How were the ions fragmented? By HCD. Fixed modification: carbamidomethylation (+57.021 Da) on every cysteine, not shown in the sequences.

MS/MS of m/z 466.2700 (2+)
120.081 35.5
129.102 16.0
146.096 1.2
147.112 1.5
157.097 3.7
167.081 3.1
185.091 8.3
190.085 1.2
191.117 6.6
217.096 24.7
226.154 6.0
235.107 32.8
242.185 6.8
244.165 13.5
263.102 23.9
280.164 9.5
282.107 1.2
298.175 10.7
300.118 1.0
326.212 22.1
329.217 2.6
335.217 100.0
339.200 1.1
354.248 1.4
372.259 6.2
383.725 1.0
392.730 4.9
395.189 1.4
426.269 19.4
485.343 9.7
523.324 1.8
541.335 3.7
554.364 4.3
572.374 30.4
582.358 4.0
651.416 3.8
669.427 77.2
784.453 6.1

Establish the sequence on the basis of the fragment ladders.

Precursor m/z = 466.2700, charge = 2+, neutral mass = 930.525 Da.

y ladder as read from the C-terminus, with water plus a proton (19.018) as the base:
y1 147.112: +128.094 = K
y2 244.165: +97.053 = P
y3 372.259: +128.094 = K
y4 485.343: +113.084 = L/I
y5 572.374: +87.031 = S
y6 669.427: +97.053 = P
y7 784.453: +115.026 = D
How far from the last y ion to MH+? 147.08 = F

The matched peptide is FDPSLKPK, calculated mass 930.517 Da. Caveat: nothing in these steps tells L from I.

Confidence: probable
Fragment annotation: imm F at 120.081; y1-18 at 129.102; y1 at 147.112; internal PS-28 at 157.097; internal PS-18 at 167.081; internal PS at 185.091; y2-18 at 226.154; a2 at 235.107; internal LK at 242.185; y2 at 244.165; b2 at 263.102; internal PSL-18 at 280.164; internal DPS-18 at 282.107; internal PSL at 298.175; internal DPS at 300.118; y6-18^2 at 326.212; internal SLK at 329.217; y6^2 at 335.217; y3-18 at 354.248; y3 at 372.259; y7-18^2 at 383.725; y7^2 at 392.730; internal PSLK at 426.269; y4 at 485.343; internal PSLKP at 523.324; y5-18 at 554.364; y5 at 572.374; y6-18 at 651.416; y6 at 669.427; y7 at 784.453